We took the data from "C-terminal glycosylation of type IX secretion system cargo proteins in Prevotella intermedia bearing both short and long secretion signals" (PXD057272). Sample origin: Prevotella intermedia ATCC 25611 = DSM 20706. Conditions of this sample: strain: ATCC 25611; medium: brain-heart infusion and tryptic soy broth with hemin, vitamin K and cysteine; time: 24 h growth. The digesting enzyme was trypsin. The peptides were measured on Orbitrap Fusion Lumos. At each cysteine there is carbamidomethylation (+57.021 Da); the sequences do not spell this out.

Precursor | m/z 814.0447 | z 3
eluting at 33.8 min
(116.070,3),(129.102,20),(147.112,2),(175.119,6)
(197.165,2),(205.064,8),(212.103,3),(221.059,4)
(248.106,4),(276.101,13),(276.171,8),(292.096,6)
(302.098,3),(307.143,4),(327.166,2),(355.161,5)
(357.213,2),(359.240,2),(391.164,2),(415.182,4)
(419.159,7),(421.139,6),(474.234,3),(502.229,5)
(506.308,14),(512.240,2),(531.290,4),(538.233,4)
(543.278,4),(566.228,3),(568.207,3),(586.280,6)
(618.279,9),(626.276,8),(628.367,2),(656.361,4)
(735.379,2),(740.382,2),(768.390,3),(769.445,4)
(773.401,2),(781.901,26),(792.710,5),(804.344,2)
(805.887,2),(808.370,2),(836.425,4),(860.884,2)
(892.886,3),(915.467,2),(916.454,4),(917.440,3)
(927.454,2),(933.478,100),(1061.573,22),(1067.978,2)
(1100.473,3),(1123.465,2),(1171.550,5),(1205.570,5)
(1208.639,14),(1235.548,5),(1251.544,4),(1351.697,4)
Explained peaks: 129.10 y1-18, 626.28 y11(2+), 792.71 parent-64(3+), 656.36 b6, 543.28 b5, 1251.54 y11, 769.45 b7, 307.14 y2, 892.89 y16(2+), 147.11 y1, 628.37 a6, 357.21 b3, 860.88 y16-64(2+), 808.37 parent-17(3+)
Top hit: KLDADILM[+15.9949]ASDPDADRVGM[+31.9898]ACK, doubtful